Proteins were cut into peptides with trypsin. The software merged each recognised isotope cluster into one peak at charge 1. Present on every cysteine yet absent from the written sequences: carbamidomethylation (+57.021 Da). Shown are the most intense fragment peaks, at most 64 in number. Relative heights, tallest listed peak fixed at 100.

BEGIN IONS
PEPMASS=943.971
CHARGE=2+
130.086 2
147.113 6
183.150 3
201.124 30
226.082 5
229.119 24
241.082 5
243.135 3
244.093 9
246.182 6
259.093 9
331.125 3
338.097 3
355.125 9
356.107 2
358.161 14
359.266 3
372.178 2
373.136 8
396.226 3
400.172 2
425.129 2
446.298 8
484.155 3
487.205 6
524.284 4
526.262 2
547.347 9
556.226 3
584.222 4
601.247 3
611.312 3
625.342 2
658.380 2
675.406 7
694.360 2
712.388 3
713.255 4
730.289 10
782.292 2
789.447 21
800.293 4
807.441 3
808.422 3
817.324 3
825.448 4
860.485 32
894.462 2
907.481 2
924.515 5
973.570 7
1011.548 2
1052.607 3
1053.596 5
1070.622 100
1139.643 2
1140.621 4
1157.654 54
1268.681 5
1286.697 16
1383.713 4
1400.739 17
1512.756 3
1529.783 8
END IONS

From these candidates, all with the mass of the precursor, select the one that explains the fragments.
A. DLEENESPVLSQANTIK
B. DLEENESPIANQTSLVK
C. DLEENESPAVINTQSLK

Answer: B
Matched b and y ion counts: 13 for A, 20 for B and 13 for C.

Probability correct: 0.99
Annotation: 147.113 [y1]; 246.182 [y2]; 359.266 [y3]; 446.298 [y4]; 547.347 [y5]; 675.406 [y6]; 789.447 [y7]; 860.485 [y8]; 973.570 [y9]; 1070.622 [y10]; 1157.654 [y11]; 1286.697 [y12]; 1400.739 [y13]; 1529.783 [y14]; 229.119 [b2]; 358.161 [b3]; 487.205 [b4]; 601.247 [b5]; 730.289 [b6]; 817.324 [b7]; 130.086 [y1-NH3]; 658.380 [y6-NH3]; 1052.607 [y10-H2O]; 1053.596 [y10-NH3]; 1139.643 [y11-H2O]; 1140.621 [y11-NH3]; 1268.681 [y12-H2O]; 1383.713 [y13-NH3]; 1512.756 [y14-NH3]; 584.222 [b5-NH3]; 800.293 [b7-NH3]; 201.124 [a2]; 226.082 [int. EN-H2O]; 241.082 [int. EE-H2O]; 243.135 [int. LE]; 244.093 [int. EN]; 259.093 [int. EE]; 331.125 [int. NES]; 355.125 [int. EEN-H2O]; 372.178 [int. LEE]; 373.136 [int. EEN]; 396.226 [int. PIAN]; 524.284 [int. PIANQ]